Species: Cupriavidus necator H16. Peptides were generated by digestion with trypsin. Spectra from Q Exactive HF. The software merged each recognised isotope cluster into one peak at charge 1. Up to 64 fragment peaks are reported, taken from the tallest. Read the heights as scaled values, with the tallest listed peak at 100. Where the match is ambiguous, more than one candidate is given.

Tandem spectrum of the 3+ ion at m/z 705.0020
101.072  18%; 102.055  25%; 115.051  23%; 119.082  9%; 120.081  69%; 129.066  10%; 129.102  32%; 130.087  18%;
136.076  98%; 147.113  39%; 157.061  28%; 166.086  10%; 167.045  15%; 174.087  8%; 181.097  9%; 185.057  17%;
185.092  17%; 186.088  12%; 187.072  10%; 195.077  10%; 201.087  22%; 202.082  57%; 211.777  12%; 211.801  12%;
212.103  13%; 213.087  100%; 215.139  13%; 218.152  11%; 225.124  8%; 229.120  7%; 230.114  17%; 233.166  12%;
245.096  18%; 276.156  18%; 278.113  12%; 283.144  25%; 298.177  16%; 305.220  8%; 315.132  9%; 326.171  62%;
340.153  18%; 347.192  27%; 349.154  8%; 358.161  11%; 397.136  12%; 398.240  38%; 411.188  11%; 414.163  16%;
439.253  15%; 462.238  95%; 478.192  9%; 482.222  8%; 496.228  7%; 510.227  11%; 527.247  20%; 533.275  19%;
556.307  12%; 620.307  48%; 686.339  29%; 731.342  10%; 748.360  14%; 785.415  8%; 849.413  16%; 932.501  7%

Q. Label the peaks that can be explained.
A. 147.113 -> y1 +K, 218.152 -> y2 +A, 462.238 -> y4 +PM[Oxidation], 533.275 -> y5 +A, 620.307 -> y6 +S, 748.360 -> y7 +Q, 849.413 -> y8 +T, 202.082 -> b2 +SN, 414.163 -> b4 +PD, 527.247 -> b5 +I, 129.102 -> y1-H2O, 130.087 -> y1-NH3, 398.240 -> y4-CH4SO, 556.307 -> y6-CH4SO, 731.342 -> y7-NH3, 785.415 -> y8-CH4SO, 185.057 -> b2-NH3, 397.136 -> b4-NH3, 174.087 -> a2, 115.051 -> int GG, 129.066 -> int GA, 185.092 -> int PD-CO, 186.088 -> int GGA, 201.087 -> int AE, 212.103 -> int NP, 213.087 -> int PD, 229.120 -> int DI, 230.114 -> int TQ, 245.096 -> int PM[Oxidation], 278.113 -> int YGG, 315.132 -> int GGAE, 326.171 -> int PDI, 349.154 -> int YGGA, 439.253 -> int PDII, 101.072 -> imm Q, 102.055 -> imm E, 120.081 -> imm F, 136.076 -> imm Y

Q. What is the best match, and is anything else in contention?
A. SNPDIIFYGGAETQSAPM[Oxidation]AK
Probability correct: 99%

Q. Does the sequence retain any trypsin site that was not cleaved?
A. No missed cleavages.

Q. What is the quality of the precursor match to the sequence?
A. Computed m/z 705.0017, giving +0.4 ppm error.

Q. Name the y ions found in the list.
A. y1, y2, y4, y5, y6, y7 and y8.

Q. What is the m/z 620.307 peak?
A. The ion y6 gives the peak at m/z 620.307; it corresponds to the last 6 residues (SAPMAK), charge 1+.